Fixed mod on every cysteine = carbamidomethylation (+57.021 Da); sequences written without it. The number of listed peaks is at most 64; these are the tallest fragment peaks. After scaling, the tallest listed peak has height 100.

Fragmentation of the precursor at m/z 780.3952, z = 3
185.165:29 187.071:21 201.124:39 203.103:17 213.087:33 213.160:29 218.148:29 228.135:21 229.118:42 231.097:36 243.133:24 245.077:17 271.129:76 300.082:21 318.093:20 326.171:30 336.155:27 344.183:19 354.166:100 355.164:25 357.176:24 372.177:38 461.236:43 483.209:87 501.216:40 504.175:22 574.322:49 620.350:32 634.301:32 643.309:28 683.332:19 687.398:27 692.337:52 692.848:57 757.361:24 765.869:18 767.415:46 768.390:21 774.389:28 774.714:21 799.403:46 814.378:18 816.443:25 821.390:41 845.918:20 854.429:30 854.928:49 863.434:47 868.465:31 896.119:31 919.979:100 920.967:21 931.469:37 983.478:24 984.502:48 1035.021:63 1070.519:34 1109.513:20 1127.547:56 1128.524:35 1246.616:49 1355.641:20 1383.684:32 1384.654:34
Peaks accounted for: 218.148 -> y2 +AK, 461.236 -> y4 +NE, 574.322 -> y5 +L, 687.398 -> y6 +L, 816.443 -> y7 +E, 931.469 -> y8 +D, 1246.616 -> y11 +SDL, 1383.684 -> y12 +H, 692.337 -> y12^2, 799.403 -> y14^2 +TL, 863.434 -> y15^2 +Q, 919.979 -> y16^2 +L, 984.502 -> y17^2 +E, 1035.021 -> y18^2 +T, 271.129 -> b2 +[+27.9949]-LE, 372.177 -> b3 +T, 501.216 -> b4 +E, 201.124 -> y2-17, 683.332 -> y12-18^2, 854.429 -> y15-18^2, 854.928 -> y15-17^2, 354.166 -> b3-18, 483.209 -> b4-18, 243.133 -> a2, 344.183 -> a3, 774.389 -> p-18^3, 774.714 -> p-17^3, 203.103 -> int ET-28, 213.087 -> int ET-18, 228.135 -> int LN, 229.118 -> int DL, 231.097 -> int ET, 245.077 -> int DE, 357.176 -> int LNE
Sequences that fit:
#1 [+27.9949]-LETELQTLHSDLDELLNEAK [80%]
Observed mass: 2338.164 Da

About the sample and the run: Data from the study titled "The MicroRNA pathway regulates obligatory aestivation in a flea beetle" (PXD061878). Organism of origin: Psylliodes chrysocephalus. The sample: material: whole body, adult females (pool of 4). Peptides were generated by digestion with trypsin. For these measurements the instrument was Q Exactive and fragmentation was done by HCD.